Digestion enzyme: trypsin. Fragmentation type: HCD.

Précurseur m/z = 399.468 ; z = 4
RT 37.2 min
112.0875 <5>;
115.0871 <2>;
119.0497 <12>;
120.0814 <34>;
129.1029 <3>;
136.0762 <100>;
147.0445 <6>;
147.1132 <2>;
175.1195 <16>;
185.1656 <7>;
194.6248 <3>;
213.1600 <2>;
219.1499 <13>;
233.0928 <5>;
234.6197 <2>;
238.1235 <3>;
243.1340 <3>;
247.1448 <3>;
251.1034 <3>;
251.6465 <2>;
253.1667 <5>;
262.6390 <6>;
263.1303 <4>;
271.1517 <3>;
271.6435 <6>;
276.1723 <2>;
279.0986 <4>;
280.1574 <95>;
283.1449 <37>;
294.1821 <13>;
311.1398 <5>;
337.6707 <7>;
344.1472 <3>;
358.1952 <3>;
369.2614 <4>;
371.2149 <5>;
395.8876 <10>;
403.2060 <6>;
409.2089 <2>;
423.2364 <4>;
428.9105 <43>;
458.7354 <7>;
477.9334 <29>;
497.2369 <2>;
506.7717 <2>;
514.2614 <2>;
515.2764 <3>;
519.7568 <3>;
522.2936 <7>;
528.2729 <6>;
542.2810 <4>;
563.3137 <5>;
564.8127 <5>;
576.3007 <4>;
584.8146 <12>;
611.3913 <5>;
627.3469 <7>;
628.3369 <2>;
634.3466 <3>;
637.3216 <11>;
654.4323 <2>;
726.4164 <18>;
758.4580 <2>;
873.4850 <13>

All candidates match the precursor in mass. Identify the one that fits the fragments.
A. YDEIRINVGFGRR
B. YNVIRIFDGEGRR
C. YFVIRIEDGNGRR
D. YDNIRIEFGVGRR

C

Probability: 0.99
Labelled peaks:
mz,ion
112.0875,immonium R-NH3
120.0814,immonium F
136.0762,immonium Y
175.1195,y1
185.1656,internal VI-CO
194.6248,y3^2
213.1600,internal VI
219.1499,internal FV-CO
243.1340,y4-NH3^2
247.1448,internal FV
251.6465,y4^2
271.6435,y5-NH3^2
280.1574,y5^2
283.1449,a2
311.1398,b2
337.6707,y6^2
358.1952,y9^3
369.2614,internal VIR
371.2149,y3-NH3
395.8876,y10^3
428.9105,y11^3
458.7354,y8^2
477.9334,y12^3
514.2614,internal RIED
528.2729,y9-NH3^2
542.2810,y5-NH3
584.8146,y10-NH3^2
634.3466,y11-NH3^2